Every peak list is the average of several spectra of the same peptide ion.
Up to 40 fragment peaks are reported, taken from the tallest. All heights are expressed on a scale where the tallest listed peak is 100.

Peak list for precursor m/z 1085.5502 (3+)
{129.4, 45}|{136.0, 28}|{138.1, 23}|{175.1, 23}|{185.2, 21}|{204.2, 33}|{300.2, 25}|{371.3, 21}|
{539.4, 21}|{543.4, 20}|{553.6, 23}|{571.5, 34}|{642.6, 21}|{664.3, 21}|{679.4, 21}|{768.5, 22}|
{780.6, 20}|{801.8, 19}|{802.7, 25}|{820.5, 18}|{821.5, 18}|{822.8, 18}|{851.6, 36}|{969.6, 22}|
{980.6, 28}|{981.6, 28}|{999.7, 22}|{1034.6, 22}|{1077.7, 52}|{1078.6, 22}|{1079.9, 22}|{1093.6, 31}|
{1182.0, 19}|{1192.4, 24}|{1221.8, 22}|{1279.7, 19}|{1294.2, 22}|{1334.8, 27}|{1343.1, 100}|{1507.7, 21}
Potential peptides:
  KLESLPAMVSGVYSDDNNLQLEATTQFRK, good, 90%
PTMs: none | Monoisotopic mass: 3253.6289 Da | Share of listed intensity explained: 44% | Order not fixed by the main ion series: K1-L2, S4-L5, A7-V9, S10-N18, T25-K29
Fragment assignments: 679.4 (y5); 780.6 (y6 +T); 851.6 (y7 +A); 980.6 (y8 +E); 1093.6 (y9 +L); 1221.8 (y10 +Q); 1334.8 (y11 +L); 1294.2 (y23(2+)); 1343.1 (y24(2+) +P); 1507.7 (y27(2+) +ESL); 371.3 (b3 +KLE); 571.5 (b5 +SL); 969.6 (b9); 1279.7 (b24-H2O(2+)); 543.4 (a5); 1079.9 (p-H2O(3+))

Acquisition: Material from Zea mays was analysed. Fragmented using HCD. Low-resolution MS/MS; allow 0.5 m/z on fragment masses.